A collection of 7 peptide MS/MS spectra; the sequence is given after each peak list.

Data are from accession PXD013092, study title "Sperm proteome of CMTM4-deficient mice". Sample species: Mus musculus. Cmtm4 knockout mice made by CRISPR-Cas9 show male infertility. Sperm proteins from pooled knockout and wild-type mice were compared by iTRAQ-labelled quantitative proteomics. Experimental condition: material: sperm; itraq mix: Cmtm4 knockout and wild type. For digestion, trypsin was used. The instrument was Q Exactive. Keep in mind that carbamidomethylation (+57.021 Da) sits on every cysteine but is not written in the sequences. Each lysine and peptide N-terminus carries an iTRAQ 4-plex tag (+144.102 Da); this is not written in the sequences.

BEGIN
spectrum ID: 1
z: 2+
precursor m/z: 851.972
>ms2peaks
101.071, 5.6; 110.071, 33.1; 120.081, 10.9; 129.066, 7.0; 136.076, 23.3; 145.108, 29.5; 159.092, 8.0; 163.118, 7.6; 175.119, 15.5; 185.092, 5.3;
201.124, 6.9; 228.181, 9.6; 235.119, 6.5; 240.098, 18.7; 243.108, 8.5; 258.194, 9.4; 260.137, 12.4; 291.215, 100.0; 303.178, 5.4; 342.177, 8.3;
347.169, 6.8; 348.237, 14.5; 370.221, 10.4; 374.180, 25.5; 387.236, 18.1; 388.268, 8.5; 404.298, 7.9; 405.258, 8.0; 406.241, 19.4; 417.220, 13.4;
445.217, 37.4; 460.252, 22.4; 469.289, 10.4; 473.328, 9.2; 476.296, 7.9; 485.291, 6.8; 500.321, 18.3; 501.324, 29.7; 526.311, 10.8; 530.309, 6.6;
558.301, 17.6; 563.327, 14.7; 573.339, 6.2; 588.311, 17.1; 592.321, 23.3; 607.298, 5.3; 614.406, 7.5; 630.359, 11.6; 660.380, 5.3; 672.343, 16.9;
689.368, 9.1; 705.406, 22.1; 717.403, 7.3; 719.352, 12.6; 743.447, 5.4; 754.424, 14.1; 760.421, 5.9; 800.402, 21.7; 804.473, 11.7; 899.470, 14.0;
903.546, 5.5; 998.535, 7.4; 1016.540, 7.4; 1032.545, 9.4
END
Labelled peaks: y1+ +K at 291.215, y2+ +D at 406.241, y3+ +W at 592.321, y4+ +L at 705.406, y5+ +V at 804.473, y6+ +V at 903.546, b1+ +N[Deamidated] at 260.137, b2+ +N at 374.180, b3+ +A at 445.217, b4+ +L at 558.301, b5+ +N at 672.343, b6+ +Q at 800.402, b7+ +V at 899.470, b8+ +V at 998.535, a3+ at 417.220, a4+ at 530.309, internal NQV at 342.177, Q immonium at 101.071, W immonium at 159.092, intact tag at 145.108
Putative peptide: N[Deamidated]NALNQVVLWDK
Confidence: 0.95
Alternative assignments: nothing close
Molecular formula: C71[13C]6H123N19[15N]2O22
Protein match: Signal peptidase complex subunit 3 (Spcs3, Q6ZWQ7)
Residues: 97-108

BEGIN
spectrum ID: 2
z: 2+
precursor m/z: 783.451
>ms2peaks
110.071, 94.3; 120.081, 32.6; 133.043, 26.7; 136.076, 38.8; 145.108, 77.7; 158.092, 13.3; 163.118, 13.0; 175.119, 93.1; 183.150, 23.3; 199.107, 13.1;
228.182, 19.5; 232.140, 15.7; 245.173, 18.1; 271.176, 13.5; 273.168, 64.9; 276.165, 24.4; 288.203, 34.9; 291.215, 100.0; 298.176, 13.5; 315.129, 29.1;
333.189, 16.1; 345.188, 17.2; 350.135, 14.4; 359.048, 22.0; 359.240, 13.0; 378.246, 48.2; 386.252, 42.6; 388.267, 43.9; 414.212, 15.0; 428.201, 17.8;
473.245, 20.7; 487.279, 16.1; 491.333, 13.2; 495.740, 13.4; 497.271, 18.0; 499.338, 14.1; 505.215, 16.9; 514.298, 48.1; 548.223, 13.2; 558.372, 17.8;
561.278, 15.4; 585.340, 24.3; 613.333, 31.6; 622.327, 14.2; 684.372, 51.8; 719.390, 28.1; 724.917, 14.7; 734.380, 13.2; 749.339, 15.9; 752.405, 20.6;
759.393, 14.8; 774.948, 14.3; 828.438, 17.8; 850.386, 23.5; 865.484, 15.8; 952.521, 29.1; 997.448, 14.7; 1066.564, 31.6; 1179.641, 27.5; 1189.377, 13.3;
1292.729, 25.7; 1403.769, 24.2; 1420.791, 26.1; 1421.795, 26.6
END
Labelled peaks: y1+ +R at 175.119, y2+ +I at 288.203, y4+ +PE at 514.298, y6+ +TH at 752.405, y7+ +I at 865.484, y8+ +S at 952.521, y9+ +N at 1066.564, y10+ +L at 1179.641, y11+ +L at 1292.729, b1+ +Q at 273.168, b2+ +L at 386.252, b3+ +L at 499.338, y1-NH3+ at 158.092, y2-NH3+ at 271.176, y4-NH3+ at 497.271, a1+ at 245.173, H immonium at 110.071, intact tag at 145.108
Putative peptide: QLLNSITHPEIR as its M+1 isotope
Confidence: 0.99
Alternative assignments: nothing close
Molecular formula: C66[13C]3H117N20[15N]O20
Protein match: Dephospho-CoA kinase domain-containing protein (Dcakd, Q8BHC4)
Residues: 81-92

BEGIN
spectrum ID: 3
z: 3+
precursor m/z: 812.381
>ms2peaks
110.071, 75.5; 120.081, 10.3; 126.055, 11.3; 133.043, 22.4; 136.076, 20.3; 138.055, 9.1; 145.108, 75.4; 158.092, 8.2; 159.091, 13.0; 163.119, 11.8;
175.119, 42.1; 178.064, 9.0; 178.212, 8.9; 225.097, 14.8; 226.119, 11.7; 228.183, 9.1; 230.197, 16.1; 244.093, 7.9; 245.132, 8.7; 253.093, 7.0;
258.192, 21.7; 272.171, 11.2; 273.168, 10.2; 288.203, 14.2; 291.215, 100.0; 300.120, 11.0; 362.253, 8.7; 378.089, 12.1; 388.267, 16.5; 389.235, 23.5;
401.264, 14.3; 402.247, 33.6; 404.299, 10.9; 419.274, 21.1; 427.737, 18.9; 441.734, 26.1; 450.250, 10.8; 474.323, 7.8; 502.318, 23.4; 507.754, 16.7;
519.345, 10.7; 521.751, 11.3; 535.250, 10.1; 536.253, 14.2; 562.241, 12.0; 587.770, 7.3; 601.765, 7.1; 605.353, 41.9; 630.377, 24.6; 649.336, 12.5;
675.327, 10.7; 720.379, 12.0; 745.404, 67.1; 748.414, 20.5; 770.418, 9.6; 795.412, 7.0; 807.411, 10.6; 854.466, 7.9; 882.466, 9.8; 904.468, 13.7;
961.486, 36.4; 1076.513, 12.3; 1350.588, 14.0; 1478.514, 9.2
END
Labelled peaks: y1+ +K at 291.215, y2+ +Q at 419.274, y3+ +W at 605.353, y4+ +D at 720.379, y5+ +S at 807.411, y6+ +P at 904.468, y7+ +G at 961.486, y8+ +N[Deamidated] at 1076.513, b1+ +L at 258.192, b2+ +M at 389.235, b3+ +L at 502.318, b4+ +Q at 630.377, b5+ +D at 745.404, b6+ +H at 882.466, b6++ at 441.734, b7++ +C at 521.751, b8++ +C at 601.765, y2-H2O+ at 401.264, y2-NH3+ at 402.247, a1+ at 230.197, a3+ at 474.323, a6+ at 854.466, internal DH-CO at 225.097, internal QD at 244.093, internal ML at 245.132, internal DH at 253.093, internal PSD at 300.120, internal CCG at 378.089, H immonium at 110.071, C(cam) immonium at 133.043, W immonium at 159.091, intact tag at 145.108
Putative peptide: LMLQDHCCGVN[Deamidated]GPSDWQK as its M+1 isotope
Confidence: 0.90
Alternative assignments: nothing close
Molecular formula: C97[13C]6H160N28[15N]2O32S3
Protein match: Uroplakin-1b (Upk1b, Q9Z2C6)
Residues: 153-170

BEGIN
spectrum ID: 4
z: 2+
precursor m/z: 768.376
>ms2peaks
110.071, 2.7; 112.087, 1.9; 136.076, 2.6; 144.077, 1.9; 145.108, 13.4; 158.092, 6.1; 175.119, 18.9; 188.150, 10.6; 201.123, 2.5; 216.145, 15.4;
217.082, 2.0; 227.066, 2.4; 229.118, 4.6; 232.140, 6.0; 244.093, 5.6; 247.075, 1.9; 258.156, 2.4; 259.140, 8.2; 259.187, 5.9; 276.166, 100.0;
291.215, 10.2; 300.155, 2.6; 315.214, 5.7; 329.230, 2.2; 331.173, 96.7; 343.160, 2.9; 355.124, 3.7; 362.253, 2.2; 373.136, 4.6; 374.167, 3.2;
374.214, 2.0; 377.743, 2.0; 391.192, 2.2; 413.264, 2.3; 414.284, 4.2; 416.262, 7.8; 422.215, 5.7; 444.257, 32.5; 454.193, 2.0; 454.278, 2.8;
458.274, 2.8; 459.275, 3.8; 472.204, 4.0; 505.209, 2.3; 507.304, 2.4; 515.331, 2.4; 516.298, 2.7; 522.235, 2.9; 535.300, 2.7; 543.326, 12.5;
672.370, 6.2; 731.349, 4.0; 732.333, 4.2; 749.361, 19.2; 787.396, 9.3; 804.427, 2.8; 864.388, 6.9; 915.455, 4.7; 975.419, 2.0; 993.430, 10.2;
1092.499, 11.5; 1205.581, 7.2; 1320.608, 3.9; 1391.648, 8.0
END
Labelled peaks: y1+ +R at 175.119, y2+ +T at 276.166, y3+ +D at 391.192, y4+ +M at 522.235, y6+ +QV at 749.361, y7+ +N[Deamidated] at 864.388, y8+ +E at 993.430, y9+ +V at 1092.499, y10+ +I at 1205.581, y11+ +D at 1320.608, b1+ +A at 216.145, b2+ +D at 331.173, b3+ +I at 444.257, b4+ +V at 543.326, b5+ +E at 672.370, b6+ +N[Deamidated] at 787.396, b7+ +Q at 915.455, y1-NH3+ at 158.092, y2-H2O+ at 258.156, y2-NH3+ at 259.140, y3-NH3+ at 374.167, y4-NH3+ at 505.209, y6-H2O+ at 731.349, y6-NH3+ at 732.333, y8-H2O+ at 975.419, a1+ at 188.150, a3+ at 416.262, a4+ at 515.331, internal DI-CO at 201.123, internal DT at 217.082, internal DI at 229.118, internal N[Deamidated]Q at 244.093, internal MD at 247.075, internal N[Deamidated]QV at 343.160, internal EN[Deamidated]Q-H2O at 355.124, internal EN[Deamidated]Q at 373.136, internal VEN[Deamidated]Q at 472.204, R-NH3 immonium at 112.087, intact tag at 145.108
Putative peptide: ADIVEN[Deamidated]QVMDTR
Confidence: 0.99
Alternative assignments: nothing close
Molecular formula: C60[13C]3H106N17[15N]O24S
Protein match: Glutathione S-transferase Mu 1 (Gstm1, P10649)
Residues: 97-108

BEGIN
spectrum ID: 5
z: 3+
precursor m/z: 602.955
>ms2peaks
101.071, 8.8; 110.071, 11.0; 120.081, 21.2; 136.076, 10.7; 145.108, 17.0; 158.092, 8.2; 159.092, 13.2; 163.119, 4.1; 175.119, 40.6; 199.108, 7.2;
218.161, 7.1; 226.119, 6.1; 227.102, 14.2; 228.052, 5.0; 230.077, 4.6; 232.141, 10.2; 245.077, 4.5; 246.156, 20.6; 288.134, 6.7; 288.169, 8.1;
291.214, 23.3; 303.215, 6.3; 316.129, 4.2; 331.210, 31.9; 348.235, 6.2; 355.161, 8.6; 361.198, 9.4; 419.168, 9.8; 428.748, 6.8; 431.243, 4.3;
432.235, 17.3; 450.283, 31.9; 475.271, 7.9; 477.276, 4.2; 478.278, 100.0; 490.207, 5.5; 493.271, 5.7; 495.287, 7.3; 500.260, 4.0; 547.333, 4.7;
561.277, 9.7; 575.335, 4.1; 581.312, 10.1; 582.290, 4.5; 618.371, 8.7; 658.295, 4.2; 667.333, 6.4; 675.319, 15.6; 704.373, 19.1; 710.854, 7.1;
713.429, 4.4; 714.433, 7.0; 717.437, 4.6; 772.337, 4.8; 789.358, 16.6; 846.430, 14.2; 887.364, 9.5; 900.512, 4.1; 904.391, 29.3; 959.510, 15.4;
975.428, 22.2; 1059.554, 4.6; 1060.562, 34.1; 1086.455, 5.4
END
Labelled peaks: y1+ +R at 175.119, y2+ +A at 246.156, y3+ +W at 432.235, y4+ +E at 561.277, y5+ +N at 675.319, y6+ +N at 789.358, y7+ +N[Deamidated] at 904.391, y8+ +A at 975.428, b1+ +S at 232.141, b2+ +V at 331.210, b3+ +F at 478.278, b4+ +P at 575.335, b5+ +E at 704.373, y1-NH3+ at 158.092, y5-NH3+ at 658.295, y6-NH3+ at 772.337, y7-NH3+ at 887.364, y9-NH3+ at 1086.455, a2+ at 303.215, a3+ at 450.283, a4+ at 547.333, internal PE-CO at 199.108, internal PE at 227.102, internal N[Deamidated]N at 230.077, internal EW-CO at 288.134, internal EW at 316.129, internal PEQ at 355.161, Q immonium at 101.071, F immonium at 120.081, W immonium at 159.092, intact tag at 145.108
Putative peptide: SVFPEQAN[Deamidated]NNEWAR
Confidence: 0.98
Alternative assignments: nothing close
Molecular formula: C76[13C]3H115N22[15N]O26
Protein match: 26S proteasome non-ATPase regulatory subunit 3 (Psmd3, P14685)
Residues: 270-283

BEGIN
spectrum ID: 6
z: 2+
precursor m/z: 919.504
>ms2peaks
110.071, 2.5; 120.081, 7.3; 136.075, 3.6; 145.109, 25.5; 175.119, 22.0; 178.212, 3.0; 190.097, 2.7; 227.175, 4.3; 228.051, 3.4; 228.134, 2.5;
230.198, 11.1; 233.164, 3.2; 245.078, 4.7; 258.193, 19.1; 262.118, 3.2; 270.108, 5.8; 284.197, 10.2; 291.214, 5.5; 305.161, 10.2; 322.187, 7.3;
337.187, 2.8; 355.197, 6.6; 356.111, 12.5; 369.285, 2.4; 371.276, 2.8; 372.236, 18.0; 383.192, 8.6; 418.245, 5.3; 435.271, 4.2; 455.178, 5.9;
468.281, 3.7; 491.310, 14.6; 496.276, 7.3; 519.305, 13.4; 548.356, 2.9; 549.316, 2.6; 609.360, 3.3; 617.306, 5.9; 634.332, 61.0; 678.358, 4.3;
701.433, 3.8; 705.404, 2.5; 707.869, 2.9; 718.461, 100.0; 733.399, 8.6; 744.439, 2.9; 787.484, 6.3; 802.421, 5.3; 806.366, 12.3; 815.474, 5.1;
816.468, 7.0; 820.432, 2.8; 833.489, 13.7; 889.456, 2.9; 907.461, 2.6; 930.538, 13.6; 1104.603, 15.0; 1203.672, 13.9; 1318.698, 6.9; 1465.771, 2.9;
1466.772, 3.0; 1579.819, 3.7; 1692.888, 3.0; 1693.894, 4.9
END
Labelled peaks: y1+ +R at 175.119, y2+ +F at 322.187, y3+ +L at 435.271, y4+ +L at 548.356, y6+ +GI at 718.461, y7+ +N[Deamidated] at 833.489, y8+ +P at 930.538, y10+ +SS at 1104.603, y11+ +V at 1203.672, y12+ +D at 1318.698, y13+ +F at 1465.771, y14+ +N at 1579.819, b1+ +L at 258.193, b2+ +N at 372.236, b3+ +F at 519.305, b4+ +D at 634.332, b5+ +V at 733.399, b6+ +S at 820.432, b7+ +S at 907.461, y2-NH3+ at 305.161, y3-NH3+ at 418.245, y6-NH3+ at 701.433, y7-NH3+ at 816.468, b4-NH3+ at 617.306, b6-H2O+ at 802.421, b7-H2O+ at 889.456, a1+ at 230.198, a3+ at 491.310, a5+ at 705.404, internal IL at 227.175, internal NF at 262.118, internal PN[Deamidated]G at 270.108, internal GIL at 284.197, internal PN[Deamidated]GI at 383.192, internal PN[Deamidated]GIL at 496.276, internal PN[Deamidated]GILL at 609.360, F immonium at 120.081, intact tag at 145.109, y13+ M+1 at 1466.772
Putative peptide: LNFDVSSPN[Deamidated]GILLFR as its M+1 isotope
Confidence: 0.90
Alternative assignments: nothing close
Molecular formula: C82[13C]3H133N20[15N]O24
Protein match: Ran-binding protein 17 (Ranbp17, Q99NF8)
Residues: 784-798

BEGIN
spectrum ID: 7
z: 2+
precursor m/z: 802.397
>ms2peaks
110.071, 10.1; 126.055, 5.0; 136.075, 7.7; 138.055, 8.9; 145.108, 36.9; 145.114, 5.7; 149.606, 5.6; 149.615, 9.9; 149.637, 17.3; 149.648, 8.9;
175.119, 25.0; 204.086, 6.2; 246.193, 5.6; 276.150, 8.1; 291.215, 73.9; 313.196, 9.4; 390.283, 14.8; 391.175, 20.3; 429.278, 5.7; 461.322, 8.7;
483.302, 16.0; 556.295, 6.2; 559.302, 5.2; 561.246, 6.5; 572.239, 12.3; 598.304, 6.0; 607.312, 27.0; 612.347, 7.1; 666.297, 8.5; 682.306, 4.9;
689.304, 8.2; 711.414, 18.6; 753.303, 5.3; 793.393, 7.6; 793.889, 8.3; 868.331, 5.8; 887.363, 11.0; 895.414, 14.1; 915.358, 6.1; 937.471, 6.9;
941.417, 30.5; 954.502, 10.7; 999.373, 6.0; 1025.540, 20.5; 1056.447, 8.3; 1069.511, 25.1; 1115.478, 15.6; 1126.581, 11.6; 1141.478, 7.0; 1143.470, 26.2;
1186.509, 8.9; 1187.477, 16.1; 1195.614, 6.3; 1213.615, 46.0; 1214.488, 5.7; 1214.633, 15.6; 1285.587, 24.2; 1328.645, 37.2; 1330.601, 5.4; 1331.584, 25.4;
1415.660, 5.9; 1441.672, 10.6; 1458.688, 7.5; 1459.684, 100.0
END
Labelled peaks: y1+ +K at 291.215, y2+ +V at 390.283, y3+ +A at 461.322, y4+ +E[Cation:Na] at 612.347, y5+ +V at 711.414, y7+ +NE at 954.502, y8+ +A at 1025.540, y9+ +T at 1126.581, y10+ +S at 1213.615, y10++ at 607.312, y11+ +D at 1328.645, b1+ +M at 276.150, b2+ +D at 391.175, b9+ at 1143.470, y7-NH3+ at 937.471, y10-H2O+ at 1195.614, y10-H2O++ at 598.304, b4-H2O+ at 561.246, a9+ at 1115.478, parent-H2O++ at 793.393, parent-NH3++ at 793.889, intact tag at 145.108
Putative peptide: MDSTANEVEAVK and a sodium ion in place of a proton (+21.982 Da), position not fixed by the fragments
Confidence: 0.90
Alternative assignments: nothing close
Protein match: Protein disulfide-isomerase (P4hb, P09103)
Residues: 427-438